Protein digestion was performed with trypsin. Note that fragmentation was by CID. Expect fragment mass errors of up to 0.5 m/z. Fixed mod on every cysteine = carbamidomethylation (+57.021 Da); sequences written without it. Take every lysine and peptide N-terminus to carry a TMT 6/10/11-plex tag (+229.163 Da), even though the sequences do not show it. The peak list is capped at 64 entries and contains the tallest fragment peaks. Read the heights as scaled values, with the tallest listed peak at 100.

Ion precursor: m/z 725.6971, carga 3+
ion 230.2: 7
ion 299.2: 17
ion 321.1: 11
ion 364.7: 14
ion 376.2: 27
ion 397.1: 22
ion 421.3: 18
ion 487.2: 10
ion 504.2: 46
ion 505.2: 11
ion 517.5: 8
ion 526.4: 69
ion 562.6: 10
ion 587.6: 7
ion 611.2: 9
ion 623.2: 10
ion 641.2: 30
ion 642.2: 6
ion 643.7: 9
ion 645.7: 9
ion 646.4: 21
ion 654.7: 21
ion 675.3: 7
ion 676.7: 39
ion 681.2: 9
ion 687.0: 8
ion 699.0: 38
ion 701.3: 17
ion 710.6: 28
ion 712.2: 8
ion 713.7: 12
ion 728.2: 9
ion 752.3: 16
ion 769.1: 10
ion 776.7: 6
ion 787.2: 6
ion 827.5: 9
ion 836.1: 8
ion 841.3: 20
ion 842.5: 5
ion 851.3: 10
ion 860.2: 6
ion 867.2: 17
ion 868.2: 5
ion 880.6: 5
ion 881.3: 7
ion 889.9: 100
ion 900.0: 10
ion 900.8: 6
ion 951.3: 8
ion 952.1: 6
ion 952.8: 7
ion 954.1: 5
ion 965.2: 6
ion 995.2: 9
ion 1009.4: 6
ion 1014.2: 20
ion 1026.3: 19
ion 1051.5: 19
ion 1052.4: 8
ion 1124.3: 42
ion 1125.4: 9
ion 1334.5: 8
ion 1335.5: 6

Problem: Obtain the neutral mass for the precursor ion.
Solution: 2174.069 Da. Working: subtract the proton mass 1.00728 from the m/z, then multiply by 3.

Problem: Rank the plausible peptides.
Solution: S[Phospho]PEEDQEPIISHQK
Chance of being right: 99%
Lower-ranked matches: n/a

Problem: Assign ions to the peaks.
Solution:
| m/z | ion |
|---|---|
| 321.1 | y3²⁺ |
| 364.7 | y4²⁺ |
| 376.2 | y1 |
| 397.1 | b1 |
| 421.3 | y5²⁺ |
| 487.2 | y2-NH3 |
| 504.2 | y2 |
| 505.2 | y2 isotope |
| 526.4 | y7²⁺ |
| 562.6 | b7²⁺ or b8-H3PO4²⁺ |
| 611.2 | b8²⁺ |
| 623.2 | b3 or y3-H2O |
| 641.2 | y3 |
| 642.2 | y3 isotope |
| 654.7 | y9²⁺ |
| 675.3 | b10-H3PO4²⁺ |
| 712.2 | y10²⁺ |
| 728.2 | y4 |
| 752.3 | b4 |
| 776.7 | y11²⁺ |
| 787.2 | b12-H3PO4²⁺ |
| 836.1 | b12²⁺ |
| 841.3 | y5 |
| 842.5 | y5 isotope |
| 851.3 | b13-H3PO4²⁺ |
| 867.2 | b5 |
| 868.2 | b5 isotope |
| 889.9 | y13²⁺ |
| 995.2 | b6 |
| 1026.3 | b7-H3PO4 |
| 1051.5 | y7 |
| 1052.4 | y7 isotope |
| 1124.3 | b7 |
| 1125.4 | b7 isotope |
| 1334.5 | b9 |
| 1335.5 | b9 isotope |